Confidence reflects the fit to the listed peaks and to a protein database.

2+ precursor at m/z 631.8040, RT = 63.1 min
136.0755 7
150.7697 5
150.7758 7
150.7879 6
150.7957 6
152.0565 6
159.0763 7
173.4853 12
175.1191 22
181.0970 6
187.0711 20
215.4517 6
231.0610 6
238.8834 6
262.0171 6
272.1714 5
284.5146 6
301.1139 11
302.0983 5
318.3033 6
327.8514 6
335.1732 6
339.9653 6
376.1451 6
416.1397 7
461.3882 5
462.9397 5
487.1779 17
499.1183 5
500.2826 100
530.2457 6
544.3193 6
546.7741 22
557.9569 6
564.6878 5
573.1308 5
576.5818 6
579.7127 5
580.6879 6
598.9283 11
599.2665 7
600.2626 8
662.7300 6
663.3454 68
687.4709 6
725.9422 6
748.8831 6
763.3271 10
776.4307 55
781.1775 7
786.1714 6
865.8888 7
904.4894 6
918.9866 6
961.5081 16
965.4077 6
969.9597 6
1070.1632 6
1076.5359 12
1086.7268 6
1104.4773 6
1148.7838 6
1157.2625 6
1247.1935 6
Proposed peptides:
* ADDGQLYPLDR [0.99]
Modified residues: none
Monoisotopic mass: 1261.5939 Da
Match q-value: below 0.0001
Source protein: FACT complex subunit SSRP1 (CHLRE_01g029450v5, A0A2K3E6M5)
Residues: 365-375
Protein's organism: Chlamydomonas reinhardtii
Order not shown by the fragments: A1-D2, P8-D10
Labelled peaks:
m/z 175.12: y1
m/z 500.28: y4
m/z 663.35: y5
m/z 776.43: y6
m/z 904.49: y7
m/z 961.51: y8
m/z 1076.54: y9
m/z 187.07: b2
m/z 302.10: b3
m/z 487.18: b5
m/z 600.26: b6
m/z 763.33: b7
m/z 159.08: a2
m/z 231.06: int. DD
m/z 301.11: int. DGQ
m/z 416.14: int. DDGQ
m/z 136.08: immonium Y

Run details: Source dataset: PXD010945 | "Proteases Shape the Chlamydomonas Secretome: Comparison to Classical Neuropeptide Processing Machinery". Taxon: Chlamydomonas reinhardtii. Sample conditions: material: soluble secretome of mating gametes; extract: SDS-PAGE gel slice, tryptic digest. The digest was prepared with trypsin. The spectra were recorded on Orbitrap Fusion.